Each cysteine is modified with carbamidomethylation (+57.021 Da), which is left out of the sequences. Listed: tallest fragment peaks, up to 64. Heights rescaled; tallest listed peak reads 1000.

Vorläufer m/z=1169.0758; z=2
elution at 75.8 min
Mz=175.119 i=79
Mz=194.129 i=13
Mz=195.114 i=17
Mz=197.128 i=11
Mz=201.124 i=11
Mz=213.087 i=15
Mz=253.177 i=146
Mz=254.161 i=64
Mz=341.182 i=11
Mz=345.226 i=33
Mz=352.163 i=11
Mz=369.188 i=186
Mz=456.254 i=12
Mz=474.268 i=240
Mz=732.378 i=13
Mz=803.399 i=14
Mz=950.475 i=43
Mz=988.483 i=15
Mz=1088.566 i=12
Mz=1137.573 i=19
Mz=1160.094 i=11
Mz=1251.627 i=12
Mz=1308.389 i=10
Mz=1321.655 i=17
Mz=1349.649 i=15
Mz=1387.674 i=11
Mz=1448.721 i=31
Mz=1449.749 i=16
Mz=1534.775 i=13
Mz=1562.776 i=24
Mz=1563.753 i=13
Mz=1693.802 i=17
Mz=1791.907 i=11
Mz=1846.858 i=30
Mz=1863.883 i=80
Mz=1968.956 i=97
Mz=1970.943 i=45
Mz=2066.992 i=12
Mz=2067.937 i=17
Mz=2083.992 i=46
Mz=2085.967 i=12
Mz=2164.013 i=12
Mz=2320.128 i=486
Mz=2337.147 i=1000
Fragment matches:
mz,ion
175.119,y1 +R
345.226,y3 +VA
474.268,y4 +E
988.483,y8
1387.674,y11 +WNV
1968.956,y16
2083.992,y17 +D
254.161,b2 +RP
369.188,b3 +D
803.399,b7
950.475,b8 +F
1349.649,b11 +WNV
1448.721,b12 +V
1562.776,b13 +N
1863.883,b15 +WD
456.254,y4-H2O
2164.013,y18-NH3
352.163,b3-NH3
1846.858,b15-NH3
1534.775,a13
2337.147,precursor
Peptide: RPDYISAFWNVVNWDEVAR, 0.99
Elemental formula: C108H153N29O30 | Theoretical neutral mass: 2336.1338 Da | Share of listed intensity explained: 68% | Bonds covered: 10 of 18 | Neutral mass: 2336.137 Da

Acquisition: The sample: organism: Bacillus sp. Digestion: trypsin.